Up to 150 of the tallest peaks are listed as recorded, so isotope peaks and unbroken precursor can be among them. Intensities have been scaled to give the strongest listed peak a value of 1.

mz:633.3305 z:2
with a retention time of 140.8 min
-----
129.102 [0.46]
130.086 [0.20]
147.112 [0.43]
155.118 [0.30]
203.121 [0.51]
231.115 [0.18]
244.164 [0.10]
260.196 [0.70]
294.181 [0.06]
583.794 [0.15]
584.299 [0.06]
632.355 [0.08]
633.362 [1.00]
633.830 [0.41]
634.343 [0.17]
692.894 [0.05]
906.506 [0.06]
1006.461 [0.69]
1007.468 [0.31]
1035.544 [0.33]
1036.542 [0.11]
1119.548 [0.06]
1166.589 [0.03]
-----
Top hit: VMELDRFDLK
Conf.: 99%
Other possibilities: none in contention
Modified residues: none
Molecular formula: C56H92N14O17S
Calculated mass: 1264.6486 Da
Precursor mass error: -1.7 ppm
Matched intensity: 66%
Measured neutral mass: 1264.646 Da
Order taken from the database: L4-D8
Annotation: y1 +K = 147.112, y2 +L = 260.196, y7 = 906.506, y8 +E = 1035.544, y9 +M = 1166.589, y9++ = 583.794, b2 +VM = 231.115, b8 = 1006.461, b9 +L = 1119.548, y1-H2O = 129.102, y1-NH3 = 130.086, a2 = 203.121, y9++ M+1 = 584.299, b8 M+1 = 1007.468, y8 M+1 = 1036.542

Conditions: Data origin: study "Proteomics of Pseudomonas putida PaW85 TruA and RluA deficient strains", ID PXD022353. Species: Pseudomonas putida KT2440. Conditions of this sample: strain: PaW85 (KT2440 isogenic); material: whole cells; genotype: truA deletion; medium: M9 glucose + casamino acids; time: mid-log phase. The proteins were cleaved with trypsin. The mass spectrometer was LTQ Orbitrap XL.